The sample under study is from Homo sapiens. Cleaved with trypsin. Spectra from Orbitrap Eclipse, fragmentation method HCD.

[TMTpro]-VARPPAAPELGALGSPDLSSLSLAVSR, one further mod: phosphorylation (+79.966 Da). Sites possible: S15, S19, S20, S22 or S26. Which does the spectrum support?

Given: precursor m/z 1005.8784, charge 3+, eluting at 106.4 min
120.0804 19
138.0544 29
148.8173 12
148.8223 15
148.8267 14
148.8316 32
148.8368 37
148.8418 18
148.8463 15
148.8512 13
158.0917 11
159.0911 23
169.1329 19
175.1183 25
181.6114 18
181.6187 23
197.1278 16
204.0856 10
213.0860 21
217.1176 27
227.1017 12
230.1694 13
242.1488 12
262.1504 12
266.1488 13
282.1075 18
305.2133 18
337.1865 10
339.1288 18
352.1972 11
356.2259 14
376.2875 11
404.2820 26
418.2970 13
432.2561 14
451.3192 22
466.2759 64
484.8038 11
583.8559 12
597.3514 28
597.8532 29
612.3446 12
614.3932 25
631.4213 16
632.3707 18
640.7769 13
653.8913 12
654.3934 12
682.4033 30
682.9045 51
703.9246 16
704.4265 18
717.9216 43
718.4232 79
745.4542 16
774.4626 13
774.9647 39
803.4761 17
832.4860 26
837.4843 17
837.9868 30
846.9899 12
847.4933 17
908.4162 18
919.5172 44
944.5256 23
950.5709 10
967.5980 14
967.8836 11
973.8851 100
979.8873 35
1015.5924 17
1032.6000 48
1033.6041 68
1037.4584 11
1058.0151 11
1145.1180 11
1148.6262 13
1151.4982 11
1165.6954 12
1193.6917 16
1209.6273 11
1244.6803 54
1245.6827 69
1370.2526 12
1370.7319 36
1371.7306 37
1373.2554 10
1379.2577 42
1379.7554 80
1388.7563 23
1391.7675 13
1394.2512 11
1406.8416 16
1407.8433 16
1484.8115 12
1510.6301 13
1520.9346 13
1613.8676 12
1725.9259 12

Assigned site S15: [TMTpro]-VARPPAAPELGALGS[Phospho]PDLSSLSLAVSR. S15, not S19, is consistent with y9 at 919.5172, y10 at 1032.6000 and y12 at 1244.6803. Evidence: y9 at 919.5172, y10 at 1032.6000 and y12 at 1244.6803. Fits S15. Does not fit S20. The signal assigned to y9 at 919.5172, y10 at 1032.6000 and y12 at 1244.6803 is compatible with S15 and not with S22.

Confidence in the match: 99%
What each peak is: 158.0917 -> y1-NH3, 175.1183 -> y1, 242.1488 -> int. LGA, 262.1504 -> y2, 266.1488 -> int. PPA, 305.2133 -> cleaved tag, 337.1865 -> int. PPAA, 356.2259 -> b4-NH3(2+), 376.2875 -> a1, 404.2820 -> b1, 432.2561 -> y4, 597.3514 -> b9(2+), 597.8532 -> b9(2+) 13C, 614.3932 -> b3-NH3, 631.4213 -> b3, 632.3707 -> y6, 653.8913 -> b10(2+), 654.3934 -> b10(2+) 13C, 682.4033 -> b11(2+), 717.9216 -> b12(2+), 745.4542 -> y7, 774.4626 -> b13(2+), 832.4860 -> y8, 837.4843 -> b15-H3PO4(2+), 837.9868 -> b15-H3PO4(2+) 13C, 919.5172 -> y9, 950.5709 -> b7-NH3, 967.5980 -> b7, 1032.6000 -> y10, 1165.6954 -> a9, 1193.6917 -> b9, 1244.6803 -> y12, 1245.6827 -> y12 13C, 1370.7319 -> y14-H3PO4, 1371.7306 -> y14-H3PO4 13C